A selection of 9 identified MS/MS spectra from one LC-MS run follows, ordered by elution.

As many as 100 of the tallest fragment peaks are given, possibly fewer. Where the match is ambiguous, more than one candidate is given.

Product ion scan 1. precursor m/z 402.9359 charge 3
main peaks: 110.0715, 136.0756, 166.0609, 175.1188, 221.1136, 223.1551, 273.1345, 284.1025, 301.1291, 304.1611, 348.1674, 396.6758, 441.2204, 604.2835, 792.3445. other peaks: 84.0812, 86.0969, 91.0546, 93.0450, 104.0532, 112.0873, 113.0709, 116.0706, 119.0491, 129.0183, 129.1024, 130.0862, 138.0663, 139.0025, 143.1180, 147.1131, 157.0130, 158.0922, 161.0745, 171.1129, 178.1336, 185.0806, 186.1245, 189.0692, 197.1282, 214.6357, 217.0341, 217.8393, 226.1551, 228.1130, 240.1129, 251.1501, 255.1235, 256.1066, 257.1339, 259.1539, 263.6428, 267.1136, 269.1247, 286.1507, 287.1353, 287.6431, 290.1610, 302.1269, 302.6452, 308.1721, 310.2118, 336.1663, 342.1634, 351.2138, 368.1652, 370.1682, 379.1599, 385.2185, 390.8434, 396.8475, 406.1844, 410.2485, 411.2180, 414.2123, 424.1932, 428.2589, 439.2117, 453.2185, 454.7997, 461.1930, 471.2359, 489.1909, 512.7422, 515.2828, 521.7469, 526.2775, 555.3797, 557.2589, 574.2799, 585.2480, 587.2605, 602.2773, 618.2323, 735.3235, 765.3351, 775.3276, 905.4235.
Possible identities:
1) GKLPKQPVIVK (very likely)
Intensity explained: 3%
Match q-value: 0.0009
Precursor neutral mass: 1205.786 Da
Ions assigned:
immonium K-NH3 84.0812
immonium L/I 86.0969
y1-H2O 129.1024
y1-NH3 130.0862
y1 147.1131
b2 186.1245
y8^2 454.7997
y5 555.3797
Looks chimeric with: YHLGMYHER/3 at m/z 402.52, with y1 175.1188, b2 301.1291, y2 304.1611, b3 414.2123, y3 441.2204, b4 471.2359, b5 602.2773, y4 604.2835, y5 735.3235, b6 765.3351, y6 792.3445, y7 905.4235

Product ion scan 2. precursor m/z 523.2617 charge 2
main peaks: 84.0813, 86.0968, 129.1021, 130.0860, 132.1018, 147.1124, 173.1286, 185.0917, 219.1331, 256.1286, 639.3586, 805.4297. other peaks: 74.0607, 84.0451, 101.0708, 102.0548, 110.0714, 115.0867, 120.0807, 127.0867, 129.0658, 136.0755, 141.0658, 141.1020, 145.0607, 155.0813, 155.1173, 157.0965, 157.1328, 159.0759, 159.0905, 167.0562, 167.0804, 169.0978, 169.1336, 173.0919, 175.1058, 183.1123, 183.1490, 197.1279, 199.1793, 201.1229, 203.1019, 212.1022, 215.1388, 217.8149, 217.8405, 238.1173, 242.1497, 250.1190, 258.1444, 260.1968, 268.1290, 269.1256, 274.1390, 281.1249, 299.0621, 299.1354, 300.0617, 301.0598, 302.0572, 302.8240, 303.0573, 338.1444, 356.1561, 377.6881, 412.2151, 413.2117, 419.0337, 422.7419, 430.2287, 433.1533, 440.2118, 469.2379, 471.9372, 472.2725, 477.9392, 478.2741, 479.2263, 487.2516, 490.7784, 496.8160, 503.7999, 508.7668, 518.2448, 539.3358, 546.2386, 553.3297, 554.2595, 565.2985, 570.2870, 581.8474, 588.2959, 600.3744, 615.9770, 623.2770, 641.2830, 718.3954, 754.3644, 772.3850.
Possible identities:
1) TTAPSTGPGGSL (near certain)
Intensity explained: 40%
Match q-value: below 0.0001
Precursor neutral mass: 1044.509 Da
Ions assigned:
a1 74.0607
immonium L/I 86.0968
y1 132.1018
a2 175.1058
b2-H2O 185.0917
y2-H2O 201.1229
b2 203.1019
internal GPG 212.1022
y2 219.1331
b3-H2O 256.1286
y3-H2O 258.1444
internal GPGG 269.1256
b3 274.1390
internal PGGS 299.1354
y5-H2O 412.2151
y5 430.2287
b5-H2O 440.2118
y6-H2O 469.2379
y6 487.2516
y7-H2O 570.2870
y7 588.2959
y9-H2O 754.3644
y9 772.3850

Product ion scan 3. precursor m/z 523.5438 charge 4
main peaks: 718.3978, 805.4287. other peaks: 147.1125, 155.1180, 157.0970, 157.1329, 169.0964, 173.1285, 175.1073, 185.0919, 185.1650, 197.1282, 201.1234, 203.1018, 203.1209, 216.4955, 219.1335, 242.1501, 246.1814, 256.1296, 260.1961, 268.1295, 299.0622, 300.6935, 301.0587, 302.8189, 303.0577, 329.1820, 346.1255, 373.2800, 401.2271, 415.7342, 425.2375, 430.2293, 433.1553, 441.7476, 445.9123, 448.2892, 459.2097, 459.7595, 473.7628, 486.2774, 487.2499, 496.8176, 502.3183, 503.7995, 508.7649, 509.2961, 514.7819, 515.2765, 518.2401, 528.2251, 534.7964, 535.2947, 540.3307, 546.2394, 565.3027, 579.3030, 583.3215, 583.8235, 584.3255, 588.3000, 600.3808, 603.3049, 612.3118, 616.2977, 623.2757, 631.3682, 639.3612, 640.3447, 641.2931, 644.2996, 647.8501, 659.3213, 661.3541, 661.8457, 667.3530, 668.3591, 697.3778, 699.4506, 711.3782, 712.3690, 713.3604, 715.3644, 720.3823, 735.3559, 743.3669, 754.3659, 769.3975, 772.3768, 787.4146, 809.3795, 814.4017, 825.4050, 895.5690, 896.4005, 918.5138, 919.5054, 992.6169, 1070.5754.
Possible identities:
1) TGREAEVAPTSPPVVPLKSR (very likely)
Intensity explained: 10%
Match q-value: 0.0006
Precursor neutral mass: 2090.146 Da
Ions assigned:
y5^2 300.6935
y8^2 448.2892
y9^2 496.8176
y10^2 540.3307
y5 600.3808
b6 644.2996
y6 699.4506
b7 743.3669
b8 814.4017
y8 895.5690
y9 992.6169
Looks chimeric with: GAISSEEIIK/2 at m/z 523.79, with y1 147.1125, b3 242.1501, y2 260.1961, b4 329.1820, y3 373.2800, y4 502.3183, y5 631.3682, y6 718.3978, y7 805.4287, y8 918.5138

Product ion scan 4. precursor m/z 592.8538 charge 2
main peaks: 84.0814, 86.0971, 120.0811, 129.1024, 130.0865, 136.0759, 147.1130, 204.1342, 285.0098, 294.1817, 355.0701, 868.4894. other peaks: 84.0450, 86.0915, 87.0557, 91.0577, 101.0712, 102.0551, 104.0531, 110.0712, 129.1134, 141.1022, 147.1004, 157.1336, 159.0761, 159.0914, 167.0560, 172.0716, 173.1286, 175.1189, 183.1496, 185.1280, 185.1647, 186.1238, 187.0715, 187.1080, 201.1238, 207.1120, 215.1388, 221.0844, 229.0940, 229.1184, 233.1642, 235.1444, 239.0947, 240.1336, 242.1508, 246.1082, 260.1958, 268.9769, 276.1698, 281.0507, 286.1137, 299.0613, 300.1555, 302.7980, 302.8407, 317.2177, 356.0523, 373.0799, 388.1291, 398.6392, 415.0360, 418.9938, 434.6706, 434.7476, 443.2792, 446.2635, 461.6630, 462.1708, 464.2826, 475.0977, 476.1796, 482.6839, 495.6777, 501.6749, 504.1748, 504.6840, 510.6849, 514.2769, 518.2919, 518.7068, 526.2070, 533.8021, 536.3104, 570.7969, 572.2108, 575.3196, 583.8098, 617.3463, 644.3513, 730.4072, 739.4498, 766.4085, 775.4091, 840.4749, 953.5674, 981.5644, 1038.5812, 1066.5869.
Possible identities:
1) IADRLGLELGK (near certain)
Intensity explained: 38%
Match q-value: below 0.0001
Precursor neutral mass: 1183.693 Da
Ions assigned:
immonium E-H2O 84.0450
immonium K-NH3 84.0814
immonium L/I 86.0971
immonium E 102.0551
y1-H2O 129.1024
immonium R 129.1134
y1-NH3 130.0865
y1 147.1130
a2 157.1336
b2 185.1280
y2-H2O 186.1238
y2-NH3 187.1080
y2 204.1342
b5-H2O^2 276.1698
b3 300.1555
y3 317.2177
b8^2 434.7476
y8^2 443.2792
y4 446.2635
y10^2 536.3104
b7 739.4498
b8 868.4894
b9 981.5644

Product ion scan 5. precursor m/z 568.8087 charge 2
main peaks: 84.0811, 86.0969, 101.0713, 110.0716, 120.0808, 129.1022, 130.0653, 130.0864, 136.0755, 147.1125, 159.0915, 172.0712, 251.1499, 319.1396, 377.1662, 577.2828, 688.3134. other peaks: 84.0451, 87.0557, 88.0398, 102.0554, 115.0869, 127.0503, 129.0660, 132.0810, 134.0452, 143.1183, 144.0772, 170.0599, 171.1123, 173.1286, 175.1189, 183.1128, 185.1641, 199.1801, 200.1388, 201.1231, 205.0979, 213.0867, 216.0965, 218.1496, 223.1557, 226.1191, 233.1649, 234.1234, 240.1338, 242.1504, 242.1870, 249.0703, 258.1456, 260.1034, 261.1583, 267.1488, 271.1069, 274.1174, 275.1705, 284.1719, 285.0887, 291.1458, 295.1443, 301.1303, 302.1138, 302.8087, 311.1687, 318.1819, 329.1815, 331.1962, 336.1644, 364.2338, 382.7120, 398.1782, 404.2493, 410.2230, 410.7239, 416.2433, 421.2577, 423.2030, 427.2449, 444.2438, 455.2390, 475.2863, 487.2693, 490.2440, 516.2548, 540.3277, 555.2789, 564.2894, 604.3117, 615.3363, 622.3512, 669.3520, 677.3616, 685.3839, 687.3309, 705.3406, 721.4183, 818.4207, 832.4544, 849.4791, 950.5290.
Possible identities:
1) WTQVFASVAK (near certain)
Intensity explained: 31%
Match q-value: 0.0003
Precursor neutral mass: 1135.603 Da
Ions assigned:
immonium Q-NH3 84.0451
immonium K-NH3 84.0811
immonium Q 101.0713
immonium F 120.0808
y1-H2O 129.1022
y1-NH3 130.0864
y1 147.1125
immonium W 159.0915
y2-H2O 200.1388
y2-NH3 201.1231
y2 218.1496
b3-H2O 398.1782
y4 404.2493
y8-H2O^2 416.2433
y5 475.2863
y6 622.3512
y7 721.4183
y8-NH3 832.4544
y8 849.4791
y9 950.5290

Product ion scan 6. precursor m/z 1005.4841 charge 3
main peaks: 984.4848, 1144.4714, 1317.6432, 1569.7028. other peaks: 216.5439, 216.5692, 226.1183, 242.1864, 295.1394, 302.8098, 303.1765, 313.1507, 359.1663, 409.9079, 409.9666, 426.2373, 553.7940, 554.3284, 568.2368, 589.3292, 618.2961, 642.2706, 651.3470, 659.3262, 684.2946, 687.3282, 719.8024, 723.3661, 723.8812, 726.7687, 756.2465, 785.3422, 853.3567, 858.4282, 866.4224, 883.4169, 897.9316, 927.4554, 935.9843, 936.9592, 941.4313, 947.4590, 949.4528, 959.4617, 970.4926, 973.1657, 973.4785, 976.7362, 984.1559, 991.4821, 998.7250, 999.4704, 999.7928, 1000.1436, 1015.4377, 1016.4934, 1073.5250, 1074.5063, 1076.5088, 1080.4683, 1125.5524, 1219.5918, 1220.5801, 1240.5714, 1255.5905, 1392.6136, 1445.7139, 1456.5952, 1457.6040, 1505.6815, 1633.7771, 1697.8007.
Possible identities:
1) DRQAFSM[+15.9949]YEPGSALKPFGGTPGDELATR (very likely)
Intensity explained: 58%
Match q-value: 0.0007
Precursor neutral mass: 3013.430 Da
Ions assigned:
internal LK 242.1864
internal PGSA 313.1507
internal PGSALK 554.3284
y5 589.3292
b5 618.2961
y13^2 659.3262
b12-H2O^2 684.2946
b6-H2O 687.3282
b13-H2O^2 719.8024
y14^2 723.3661
b14^2 785.3422
y8 858.4282
b16^2 897.9316
y19-NH3^2 927.4554
y19^2 935.9843
y9 959.4617
prec-H2O^3 999.4704
prec-NH3^3 999.7928
b8 1015.4377
y10 1016.4934
y11 1073.5250
b9-CH4SO 1080.4683
b9 1144.4714
y12 1220.5801
y13 1317.6432
b13-CH4SO 1392.6136
y14 1445.7139
b13 1456.5952
b13+i 1457.6040
b14 1569.7028
b15 1697.8007

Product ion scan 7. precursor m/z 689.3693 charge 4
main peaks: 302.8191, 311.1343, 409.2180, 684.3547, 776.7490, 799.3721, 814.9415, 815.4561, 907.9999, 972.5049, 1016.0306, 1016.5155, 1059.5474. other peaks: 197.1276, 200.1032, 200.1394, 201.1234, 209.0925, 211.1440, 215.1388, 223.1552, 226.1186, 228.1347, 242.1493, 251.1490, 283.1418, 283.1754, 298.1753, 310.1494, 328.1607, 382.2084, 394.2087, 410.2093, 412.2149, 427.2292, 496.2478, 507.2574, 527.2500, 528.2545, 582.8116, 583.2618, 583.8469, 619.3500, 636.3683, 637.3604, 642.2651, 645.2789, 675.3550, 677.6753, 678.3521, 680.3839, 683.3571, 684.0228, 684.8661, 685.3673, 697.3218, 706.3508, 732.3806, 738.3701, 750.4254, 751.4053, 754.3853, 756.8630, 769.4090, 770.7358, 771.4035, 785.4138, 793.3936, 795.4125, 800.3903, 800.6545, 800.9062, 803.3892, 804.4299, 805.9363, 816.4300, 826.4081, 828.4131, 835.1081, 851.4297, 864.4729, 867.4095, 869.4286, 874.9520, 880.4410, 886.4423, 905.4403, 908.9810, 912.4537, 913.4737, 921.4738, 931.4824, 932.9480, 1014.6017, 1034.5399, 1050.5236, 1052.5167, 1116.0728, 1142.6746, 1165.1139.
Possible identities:
1) QAQVPISSESVEDIEKEELRVQLK (near certain)
Intensity explained: 47%
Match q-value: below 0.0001
Precursor neutral mass: 2753.448 Da
Ions assigned:
internal VP 197.1276
b2 200.1032
internal QV-CO 200.1394
internal IS 201.1234
internal PI 211.1440
internal QV 228.1347
internal QL 242.1493
internal PIS 298.1753
b3-H2O 310.1494
b3-NH3 311.1343
b3 328.1607
b4-H2O 409.2180
b4-NH3 410.2093
b4 427.2292
b5-NH3 507.2574
b6-H2O 619.3500
y10^2 636.3683
b6 637.3604
prec-H2O^4 684.8661
y12^2 750.4254
y20^3 776.7490
y13-H2O^2 805.9363
y13^2 814.9415
y14^2 864.4729
y15^2 907.9999
y16^2 972.5049
y8 1014.6017
y17^2 1016.0306
y18^2 1059.5474
y19^2 1116.0728
y9 1142.6746

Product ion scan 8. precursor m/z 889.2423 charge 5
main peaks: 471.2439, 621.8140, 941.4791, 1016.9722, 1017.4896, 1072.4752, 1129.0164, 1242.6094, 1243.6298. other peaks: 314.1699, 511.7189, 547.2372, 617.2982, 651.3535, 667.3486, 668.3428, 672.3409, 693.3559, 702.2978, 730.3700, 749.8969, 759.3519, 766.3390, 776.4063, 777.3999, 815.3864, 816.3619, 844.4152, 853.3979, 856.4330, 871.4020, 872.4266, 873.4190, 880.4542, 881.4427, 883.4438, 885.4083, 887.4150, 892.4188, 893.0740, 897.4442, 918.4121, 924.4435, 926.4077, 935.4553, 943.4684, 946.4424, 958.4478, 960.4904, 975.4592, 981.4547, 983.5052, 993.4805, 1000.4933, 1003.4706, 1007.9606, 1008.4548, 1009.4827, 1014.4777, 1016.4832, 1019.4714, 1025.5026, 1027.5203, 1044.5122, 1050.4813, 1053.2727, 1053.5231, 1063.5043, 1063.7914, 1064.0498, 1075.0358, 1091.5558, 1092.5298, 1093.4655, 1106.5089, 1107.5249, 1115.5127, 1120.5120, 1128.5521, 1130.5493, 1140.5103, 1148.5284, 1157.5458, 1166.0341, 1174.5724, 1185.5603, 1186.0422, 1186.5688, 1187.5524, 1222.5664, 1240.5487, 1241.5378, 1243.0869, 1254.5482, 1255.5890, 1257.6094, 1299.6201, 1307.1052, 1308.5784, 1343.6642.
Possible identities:
1) QFYHSIQDLSGGSRQQEAPSNLSVNELLTPQGPSPFTQQR (very likely)
Intensity explained: 27%
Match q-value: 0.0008
Precursor neutral mass: 4441.175 Da
Ions assigned:
y11^2 621.8140
y12^2 672.3409
b6-NH3 759.3519
y6 776.4063
b22^3 815.3864
b23^3 844.4152
b7-NH3 887.4150
y8-NH3 943.4684
b26^3 958.4478
y8 960.4904
b17^2 981.4547
y9-NH3 1000.4933
b18-H2O^2 1007.9606
b18-NH3^2 1008.4548
b18^2 1016.9722
b8 1019.4714
b9-NH3 1115.5127
y10-NH3 1128.5521
b21-NH3^2 1157.5458
b21^2 1166.0341
b22^2 1222.5664
y11 1242.6094
b23-NH3^2 1257.6094
b24-NH3^2 1307.1052
y12 1343.6642

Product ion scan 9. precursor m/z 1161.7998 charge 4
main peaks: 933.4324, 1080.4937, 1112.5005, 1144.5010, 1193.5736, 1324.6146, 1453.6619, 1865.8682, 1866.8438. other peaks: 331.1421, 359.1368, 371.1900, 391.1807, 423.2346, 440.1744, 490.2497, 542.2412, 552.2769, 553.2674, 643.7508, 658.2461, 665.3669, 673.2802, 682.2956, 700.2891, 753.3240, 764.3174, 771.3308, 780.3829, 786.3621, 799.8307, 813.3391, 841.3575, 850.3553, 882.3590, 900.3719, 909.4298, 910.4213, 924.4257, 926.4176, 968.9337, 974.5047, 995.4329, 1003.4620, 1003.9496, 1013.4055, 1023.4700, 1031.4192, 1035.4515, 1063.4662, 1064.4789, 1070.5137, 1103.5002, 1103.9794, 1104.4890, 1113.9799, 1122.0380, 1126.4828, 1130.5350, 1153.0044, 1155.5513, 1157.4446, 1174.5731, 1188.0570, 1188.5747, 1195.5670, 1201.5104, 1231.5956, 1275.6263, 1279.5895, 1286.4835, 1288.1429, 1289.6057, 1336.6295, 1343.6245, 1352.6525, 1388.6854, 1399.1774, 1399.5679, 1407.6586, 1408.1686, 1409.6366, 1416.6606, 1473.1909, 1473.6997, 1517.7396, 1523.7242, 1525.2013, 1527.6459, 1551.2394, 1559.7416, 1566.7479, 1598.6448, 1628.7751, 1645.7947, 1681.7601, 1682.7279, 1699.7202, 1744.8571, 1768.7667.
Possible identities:
1) MEENQHSTAEELQATLQELSDQQQMVQELTAENEKLVDEK (very likely)
Intensity explained: 26%
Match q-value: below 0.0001
Precursor neutral mass: 4643.170 Da
Ions assigned:
internal ELQ 371.1900
y3 391.1807
y4 490.2497
y9^2 552.2769
b11^2 643.7508
b12^2 700.2891
b13^2 764.3174
b14^2 799.8307
b15-H2O^2 841.3575
b15^2 850.3553
y8 974.5047
b18^2 1035.4515
y19-NH3^2 1122.0380
b20-H2O^2 1126.4828
y19^2 1130.5350
b10 1157.4446
y10 1174.5731
y20^2 1188.0570
y21^2 1231.5956
y11 1275.6263
y22-NH3^2 1279.5895
b11 1286.4835
y22^2 1288.1429
y23-H2O^2 1343.6245
y23^2 1352.6525
b12 1399.5679
y24-H2O^2 1407.6586
y24-NH3^2 1408.1686
y24^2 1416.6606
y25^2 1473.1909
y25^2+i 1473.6997
y13 1517.7396
y26^2 1523.7242
b13 1527.6459
b14 1598.6448
y14-NH3 1628.7751
y14 1645.7947
b15-NH3 1682.7279
b15 1699.7202
y15 1744.8571

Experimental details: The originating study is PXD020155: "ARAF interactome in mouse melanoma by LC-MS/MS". Sampled organism(s): Mus musculus. Protease for the digest: trypsin. Mass spectrometer: Q Exactive HF-X. Fragmentation method: HCD.